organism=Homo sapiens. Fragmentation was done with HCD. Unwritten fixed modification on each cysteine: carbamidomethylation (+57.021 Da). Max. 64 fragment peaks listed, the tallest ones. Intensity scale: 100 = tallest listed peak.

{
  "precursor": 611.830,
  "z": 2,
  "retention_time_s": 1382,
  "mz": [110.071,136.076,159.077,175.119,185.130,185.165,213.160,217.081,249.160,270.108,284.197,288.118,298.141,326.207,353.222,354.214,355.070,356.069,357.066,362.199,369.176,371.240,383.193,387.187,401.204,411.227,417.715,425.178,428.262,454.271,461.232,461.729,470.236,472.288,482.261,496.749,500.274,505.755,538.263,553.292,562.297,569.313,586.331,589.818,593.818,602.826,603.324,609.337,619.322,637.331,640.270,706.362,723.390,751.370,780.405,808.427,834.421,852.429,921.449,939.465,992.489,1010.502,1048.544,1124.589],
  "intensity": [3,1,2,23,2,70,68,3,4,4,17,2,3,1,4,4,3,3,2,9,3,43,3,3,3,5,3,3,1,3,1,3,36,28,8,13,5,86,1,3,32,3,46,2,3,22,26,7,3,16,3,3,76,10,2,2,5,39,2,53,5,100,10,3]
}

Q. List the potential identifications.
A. VLASEHNTPVR (99%)

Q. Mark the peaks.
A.
ion	m/z
y9	1010.502
y9 2+	505.755
y6	723.390
a2	185.165
b2	213.160
y8	939.465
y5	586.331
y3	371.240
b8	852.429
y8 2+	470.236
y10 2+	562.297
y4	472.288
parent-NH3 2+	603.324
y1	175.119
parent-H2O 2+	602.826
b3	284.197
b6	637.331
y9-H2O 2+	496.749
b7	751.370
b10	1048.544
y6 2+	362.199
b5-H2O	482.261
a6	609.337
b5	500.274
y9-H2O	992.489
int(ASE-H2O)	270.108
b4-H2O	353.222
y3-NH3	354.214
Imm-H	110.071
y6-NH3	706.362
int(LASE)	401.204
y10-H2O 2+	553.292
b6-H2O	619.322
int(ASEH)	425.178
int(SE)	217.081
int(ASE)	288.118
int(AS)	159.077
y8-H2O	921.449
int(LA)	185.130
y8-H2O 2+	461.232

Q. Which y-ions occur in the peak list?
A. y1, y3, y4, y5, y6, y8, y9 and y10.

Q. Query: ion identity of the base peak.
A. m/z 1010.502 corresponds to y9, i.e. the last 9 residues (ASEHNTPVR), charge 1+.

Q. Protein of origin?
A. Tyrosine-protein phosphatase non-receptor type 12 (PTPN12, Q05209), residues 686 to 696.